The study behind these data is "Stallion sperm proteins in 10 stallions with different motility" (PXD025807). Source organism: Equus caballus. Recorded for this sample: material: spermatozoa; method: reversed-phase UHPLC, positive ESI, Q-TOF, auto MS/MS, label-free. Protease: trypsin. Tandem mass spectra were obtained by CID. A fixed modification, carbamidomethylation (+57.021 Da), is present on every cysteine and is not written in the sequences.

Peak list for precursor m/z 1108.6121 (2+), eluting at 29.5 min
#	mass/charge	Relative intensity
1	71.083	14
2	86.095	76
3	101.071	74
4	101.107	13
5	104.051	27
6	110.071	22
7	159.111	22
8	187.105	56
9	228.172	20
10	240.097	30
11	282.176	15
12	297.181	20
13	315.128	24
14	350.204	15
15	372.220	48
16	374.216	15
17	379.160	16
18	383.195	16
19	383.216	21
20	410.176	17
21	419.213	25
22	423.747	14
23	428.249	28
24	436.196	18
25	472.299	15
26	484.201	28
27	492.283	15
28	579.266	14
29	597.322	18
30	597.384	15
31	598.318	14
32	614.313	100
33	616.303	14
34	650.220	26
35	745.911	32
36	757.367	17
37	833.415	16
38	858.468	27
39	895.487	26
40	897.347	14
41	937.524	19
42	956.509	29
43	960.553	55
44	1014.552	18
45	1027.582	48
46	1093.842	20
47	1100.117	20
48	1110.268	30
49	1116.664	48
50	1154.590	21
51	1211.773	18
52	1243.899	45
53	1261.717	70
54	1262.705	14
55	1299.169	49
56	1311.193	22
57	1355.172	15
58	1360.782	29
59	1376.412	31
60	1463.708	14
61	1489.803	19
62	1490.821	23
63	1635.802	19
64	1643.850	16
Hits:
1. VSLQADIEVTSILHISSIYK, good, 90%
Modified residues: none
Monoisotopic mass: 2215.2100 Da
Mass error: -0.2 ppm
Share of listed intensity explained: 38%
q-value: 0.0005
From protein: Calcium-binding tyrosine phosphorylation-regulated protein (CABYR, A0A3Q2H8I8)
Species: Equus caballus
Precursor neutral mass: 2215.210 Da
Residues whose order the peaks leave open: V1-S2, L3-Q4, A5-D6, T10-I12, L13-I15, S16-K20
Fragment matches:
y5 597.32
y8 960.55
y11 1261.72
y12 1360.78
y13 1489.80
b2 187.11
b4 428.25
b6 614.31
y4-H2O 492.28
b3-H2O 282.18
a2 159.11
p-NH3²⁺ 1100.12
internal-QAD 315.13
Imm-L/I 86.10
Imm-Q 101.07
Imm-K 101.11
Imm-H 110.07